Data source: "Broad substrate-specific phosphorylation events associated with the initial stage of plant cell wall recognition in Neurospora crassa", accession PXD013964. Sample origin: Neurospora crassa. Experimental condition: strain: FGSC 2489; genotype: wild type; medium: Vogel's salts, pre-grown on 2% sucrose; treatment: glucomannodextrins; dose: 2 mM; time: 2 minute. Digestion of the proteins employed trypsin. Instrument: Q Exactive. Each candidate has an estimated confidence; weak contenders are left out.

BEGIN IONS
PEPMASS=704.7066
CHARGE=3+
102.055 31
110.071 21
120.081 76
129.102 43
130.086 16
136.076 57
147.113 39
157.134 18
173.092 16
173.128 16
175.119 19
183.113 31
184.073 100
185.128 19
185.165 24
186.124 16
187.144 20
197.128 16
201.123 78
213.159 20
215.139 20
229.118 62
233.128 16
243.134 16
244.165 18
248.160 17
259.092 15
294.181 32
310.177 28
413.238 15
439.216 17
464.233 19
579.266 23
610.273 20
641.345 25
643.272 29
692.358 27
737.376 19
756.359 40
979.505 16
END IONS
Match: EVVELAITTLSTVLSM(ox)DFK
Est. probability: 90%
Chemical formula: C94H158N20O32S
Precursor error: -4.4 ppm
Matched intensity: 63%
Precursor neutral mass: 2111.098 Da
Marked peaks: 102.055 (a1), 120.081 (imm. F), 129.102 (y1-H2O), 130.086 (y1-NH3), 147.113 (y1), 157.134 (internal LA-CO), 185.128 (internal LA), 185.165 (internal VL-CO), 187.144 (internal IT-CO), 197.128 (internal IT-H2O), 201.123 (a2), 213.159 (internal VL), 215.139 (internal IT), 229.118 (b2), 243.134 (internal EL), 294.181 (y2), 310.177 (b3-H2O), 413.238 (internal VELA), 439.216 (b4-H2O), 641.345 (b6), 643.272 (y5), 692.358 (y6-CH4SO), 756.359 (y6), 979.505 (y9-CH4SO)